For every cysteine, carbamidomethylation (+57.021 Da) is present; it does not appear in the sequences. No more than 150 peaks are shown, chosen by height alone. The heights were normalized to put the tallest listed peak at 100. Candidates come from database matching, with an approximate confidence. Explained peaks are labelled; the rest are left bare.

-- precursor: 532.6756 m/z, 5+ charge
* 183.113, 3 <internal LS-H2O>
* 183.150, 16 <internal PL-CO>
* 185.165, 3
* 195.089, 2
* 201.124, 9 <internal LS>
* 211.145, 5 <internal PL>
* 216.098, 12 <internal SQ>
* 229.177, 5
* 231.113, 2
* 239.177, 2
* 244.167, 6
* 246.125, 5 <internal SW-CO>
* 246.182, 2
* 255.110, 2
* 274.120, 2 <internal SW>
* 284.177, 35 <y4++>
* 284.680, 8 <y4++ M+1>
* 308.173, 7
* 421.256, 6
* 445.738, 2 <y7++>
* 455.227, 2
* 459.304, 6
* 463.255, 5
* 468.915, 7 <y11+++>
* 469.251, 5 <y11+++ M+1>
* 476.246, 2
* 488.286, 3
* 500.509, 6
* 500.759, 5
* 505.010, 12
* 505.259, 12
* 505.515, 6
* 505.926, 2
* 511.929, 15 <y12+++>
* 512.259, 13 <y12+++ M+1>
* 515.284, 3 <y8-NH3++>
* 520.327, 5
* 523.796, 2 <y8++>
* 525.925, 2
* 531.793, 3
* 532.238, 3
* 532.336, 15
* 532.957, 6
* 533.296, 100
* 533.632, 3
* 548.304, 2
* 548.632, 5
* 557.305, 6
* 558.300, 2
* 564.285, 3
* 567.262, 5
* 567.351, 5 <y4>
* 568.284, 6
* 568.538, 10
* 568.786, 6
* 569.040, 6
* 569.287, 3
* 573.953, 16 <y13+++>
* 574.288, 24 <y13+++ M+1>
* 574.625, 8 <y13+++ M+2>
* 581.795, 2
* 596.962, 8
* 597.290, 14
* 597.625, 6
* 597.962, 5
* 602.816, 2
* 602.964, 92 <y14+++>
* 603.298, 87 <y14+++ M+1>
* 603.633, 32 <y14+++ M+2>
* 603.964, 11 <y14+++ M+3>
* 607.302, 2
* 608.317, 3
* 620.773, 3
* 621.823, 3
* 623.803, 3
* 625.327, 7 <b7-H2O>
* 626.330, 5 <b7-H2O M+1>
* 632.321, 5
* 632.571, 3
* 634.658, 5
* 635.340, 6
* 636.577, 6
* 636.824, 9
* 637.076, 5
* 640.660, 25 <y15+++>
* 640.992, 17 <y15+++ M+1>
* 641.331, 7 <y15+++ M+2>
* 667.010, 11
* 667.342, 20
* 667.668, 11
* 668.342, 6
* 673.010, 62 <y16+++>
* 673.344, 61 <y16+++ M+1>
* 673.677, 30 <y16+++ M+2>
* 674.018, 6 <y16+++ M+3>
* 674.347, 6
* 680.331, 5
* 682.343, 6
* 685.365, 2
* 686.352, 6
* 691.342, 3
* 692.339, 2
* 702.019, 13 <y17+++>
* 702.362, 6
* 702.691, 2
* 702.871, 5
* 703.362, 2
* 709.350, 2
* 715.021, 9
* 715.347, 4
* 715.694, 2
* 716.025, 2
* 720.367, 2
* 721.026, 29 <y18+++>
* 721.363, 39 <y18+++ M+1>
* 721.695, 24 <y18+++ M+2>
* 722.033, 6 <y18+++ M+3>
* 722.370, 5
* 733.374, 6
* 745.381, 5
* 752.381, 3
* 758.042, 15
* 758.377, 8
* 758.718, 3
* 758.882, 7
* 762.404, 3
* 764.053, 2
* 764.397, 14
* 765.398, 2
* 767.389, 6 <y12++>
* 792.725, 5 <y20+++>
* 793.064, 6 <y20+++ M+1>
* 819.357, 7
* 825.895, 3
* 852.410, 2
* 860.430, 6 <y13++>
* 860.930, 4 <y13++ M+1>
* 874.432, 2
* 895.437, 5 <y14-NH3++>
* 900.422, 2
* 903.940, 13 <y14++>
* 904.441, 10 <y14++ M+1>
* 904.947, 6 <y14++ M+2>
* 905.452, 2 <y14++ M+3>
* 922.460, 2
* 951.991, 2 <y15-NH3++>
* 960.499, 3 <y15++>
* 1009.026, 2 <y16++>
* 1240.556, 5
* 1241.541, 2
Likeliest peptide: GLLSQGSPLSWEETQRHADHVRR - 0.99
Modified residues: none
Molecular formula: C113H179N39O36
Calculated mass: 2658.3375 Da
Share of listed intensity explained: 58%
Bond coverage: 12 of 22
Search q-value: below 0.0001
Measured neutral mass: 2658.342 Da

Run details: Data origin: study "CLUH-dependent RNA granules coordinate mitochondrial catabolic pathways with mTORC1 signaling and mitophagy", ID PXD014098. The sample originates from Mus musculus. The sample: material: primary hepatocytes; genotype: liver-specific Cluh knockout. Digested with trypsin. MS/MS on Q Exactive, fragmentation by HCD.